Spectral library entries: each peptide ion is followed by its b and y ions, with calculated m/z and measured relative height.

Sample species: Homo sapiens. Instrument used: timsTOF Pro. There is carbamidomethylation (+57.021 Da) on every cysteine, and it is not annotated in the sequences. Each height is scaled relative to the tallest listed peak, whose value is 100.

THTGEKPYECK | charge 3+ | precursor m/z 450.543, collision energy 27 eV
307.1435, 100.0% y2
953.4397, 66.1% y7
556.2581, 62.4% y9++
599.2494, 60.5% y4
696.3021, 56.0% y5
239.1139, 47.7% b2
397.1830, 42.2% b4
654.3206, 42.2% b6
751.3734, 33.9% b7
602.2586, 32.1% b10++

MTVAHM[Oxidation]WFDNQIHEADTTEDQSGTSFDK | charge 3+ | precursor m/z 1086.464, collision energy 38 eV
878.8821, 100.0% b14++
654.3093, 71.8% y6
940.9109, 69.2% y17++
971.9142, 68.4% b16++
1061.9617, 52.1% y19++
597.2878, 51.3% y5
687.2953, 38.5% b6
869.4000, 37.6% y8
1193.0093, 30.8% y21++
914.4007, 25.6% b15++
1113.4695, 25.6% y10
1020.4430, 10.3% b8
540.2599, 8.5% b5
1501.6289, 8.5% y14

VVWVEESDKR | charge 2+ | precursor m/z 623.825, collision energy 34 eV
862.4265, 100.0% y7
763.3581, 98.5% y6
303.2139, 75.9% y2
1048.5059, 54.7% y8
634.3155, 54.2% y5
385.2234, 42.0% b3
505.2729, 27.9% y4
484.2918, 19.0% b4
418.2408, 16.7% y3
742.3770, 7.6% b6
613.3344, 6.8% b5
1147.5742, 6.1% y9
829.4091, 2.5% b7

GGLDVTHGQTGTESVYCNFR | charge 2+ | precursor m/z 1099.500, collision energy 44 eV
596.2609, 100.0% y4
858.3927, 72.0% y6
343.1612, 62.4% b4
1232.5365, 57.0% y10
680.3362, 49.5% b7
759.3243, 45.2% y5
543.2773, 36.5% b6
737.3577, 32.3% b8
945.4247, 11.8% y7

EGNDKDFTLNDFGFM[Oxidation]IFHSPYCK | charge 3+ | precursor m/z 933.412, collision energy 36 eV
946.4290, 100.0% y15++
1072.9728, 95.2% b18++
301.1143, 84.8% b3
1128.0005, 62.4% y18++
1134.5062, 61.6% b10
775.3520, 59.2% y12++
659.2631, 55.2% b6
654.2916, 54.4% y5
996.9528, 50.4% y16++
938.4189, 48.0% y7
701.8177, 47.2% y11++
727.3151, 45.6% b13++
625.2702, 44.8% b11++
791.3505, 44.8% y6
469.7131, 44.0% y7++
1396.6016, 43.2% b12
1070.4869, 42.4% y17++
1246.5468, 40.0% b21++
806.3315, 39.2% b7
396.1789, 38.4% y6++
567.2595, 38.4% y4
930.9091, 36.8% b16++
1051.5029, 36.0% y8
307.1435, 35.2% y2
416.1412, 34.4% b4
1249.5614, 30.4% y20++
1004.4433, 22.4% b17++
1192.0480, 18.4% y19++
1306.5829, 16.0% y21++
1020.4633, 8.0% b9
1249.5331, 8.0% b11
1402.6283, 8.0% y11

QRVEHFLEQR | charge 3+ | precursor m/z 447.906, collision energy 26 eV
545.3042, 100.0% y4
692.3726, 86.5% y5
513.2780, 80.6% b4
432.2201, 42.7% y3
346.6899, 36.6% y5++
650.3369, 28.5% b5
303.1775, 28.2% y2
607.3254, 23.3% y9++
399.2063, 22.4% b6++
325.6721, 21.6% b5++
415.2194, 19.9% y6++
520.2696, 19.4% b8++
829.4315, 19.2% y6
384.2354, 17.0% b3
285.1670, 16.7% b2
797.4053, 13.3% b6

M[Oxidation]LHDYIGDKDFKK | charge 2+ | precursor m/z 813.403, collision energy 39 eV
789.3600, 100.0% b6
537.3031, 79.0% y4
676.2759, 60.2% b5
422.2762, 54.9% y3
1365.6797, 48.9% y11
275.2078, 45.1% y2
1228.6208, 42.8% y10
398.1856, 39.8% b3
513.2126, 36.8% b4
780.4250, 34.6% y6
1113.5939, 34.6% y9
837.4465, 27.8% y7
665.3981, 23.3% y5
961.4084, 22.6% b8
1204.5303, 15.8% b10
950.5306, 9.8% y8

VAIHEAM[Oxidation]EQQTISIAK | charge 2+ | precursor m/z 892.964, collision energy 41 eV
418.2660, 100.0% y4
421.2558, 58.8% b4
1254.5784, 47.7% b11
1364.6726, 43.8% y12
218.1499, 41.8% y2
1235.6300, 39.2% y11
621.3355, 38.6% b6
331.2340, 31.4% y3
550.2984, 31.4% b5
760.4564, 31.4% y7
284.1969, 23.5% b3
1501.7316, 22.9% y13
768.3709, 20.9% b7
888.5149, 18.3% y8
897.4135, 15.0% b8
1017.5575, 14.4% y9
632.3978, 13.7% y6
531.3501, 6.5% y5
1164.5929, 6.5% y10

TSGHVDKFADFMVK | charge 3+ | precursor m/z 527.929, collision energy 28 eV
246.1084, 100.0% b3
740.8663, 81.4% y13++
857.4226, 57.6% y7
600.3101, 49.0% y10++
639.3171, 47.0% y5
246.1812, 41.1% y2
429.2149, 39.1% y7++
493.2624, 38.4% y8++
668.8032, 37.7% b12++
377.2217, 35.8% y3
383.1674, 31.1% b4
524.2901, 30.5% y4
725.3577, 30.5% b7
482.2358, 28.5% b5
472.2352, 23.2% b9++
872.4261, 21.9% b8
718.3373, 19.9% b13++
1199.6129, 19.2% y10
597.2627, 15.9% b6
985.5176, 13.9% y8
1058.4901, 7.3% b10
710.3542, 6.6% y6

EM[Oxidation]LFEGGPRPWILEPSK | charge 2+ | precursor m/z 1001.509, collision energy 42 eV
331.1976, 100.0% y3
277.0853, 97.8% b2
969.5404, 86.5% y8
1033.4772, 82.0% b9
390.1693, 74.2% b3
460.2402, 74.2% y4
537.2377, 44.9% b4
686.4083, 34.8% y6
1671.8199, 24.7% b14
666.2803, 22.5% b5